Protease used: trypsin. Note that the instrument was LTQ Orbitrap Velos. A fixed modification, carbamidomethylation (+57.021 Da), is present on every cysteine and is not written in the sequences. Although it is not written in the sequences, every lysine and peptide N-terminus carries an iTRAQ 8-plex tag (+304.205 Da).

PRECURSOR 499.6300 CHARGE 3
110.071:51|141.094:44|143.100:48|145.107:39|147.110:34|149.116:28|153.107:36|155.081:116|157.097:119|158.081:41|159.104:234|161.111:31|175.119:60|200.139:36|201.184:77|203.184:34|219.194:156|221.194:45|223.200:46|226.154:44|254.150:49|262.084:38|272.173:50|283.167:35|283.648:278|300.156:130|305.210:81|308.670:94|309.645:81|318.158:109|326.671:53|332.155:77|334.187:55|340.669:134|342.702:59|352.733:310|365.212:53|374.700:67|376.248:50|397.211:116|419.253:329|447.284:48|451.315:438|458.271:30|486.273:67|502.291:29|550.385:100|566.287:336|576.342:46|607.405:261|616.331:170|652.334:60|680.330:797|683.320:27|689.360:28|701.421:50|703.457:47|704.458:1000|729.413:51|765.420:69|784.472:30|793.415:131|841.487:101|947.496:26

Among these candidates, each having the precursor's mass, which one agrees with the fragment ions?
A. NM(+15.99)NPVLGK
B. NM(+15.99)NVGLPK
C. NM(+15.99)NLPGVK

Pick C, NM(+15.99)NLPGVK.

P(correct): 99%
Annotation: y1+ at 451.32, y2+ at 550.39, y3+ at 607.41, y4+ at 704.46, y4++ at 352.73, b1+ at 419.25, b2+ at 566.29, b3+ at 680.33, b4+ at 793.42, b6+ at 947.50, b2-CH4SO+ at 502.29, b3-CH4SO+ at 616.33, b4-CH4SO+ at 729.41, a3+ at 652.33, a4+ at 765.42, internal PG at 155.08, internal GV at 157.10, internal PGV at 254.15, internal M(+15.99)N at 262.08, intact tag at 305.21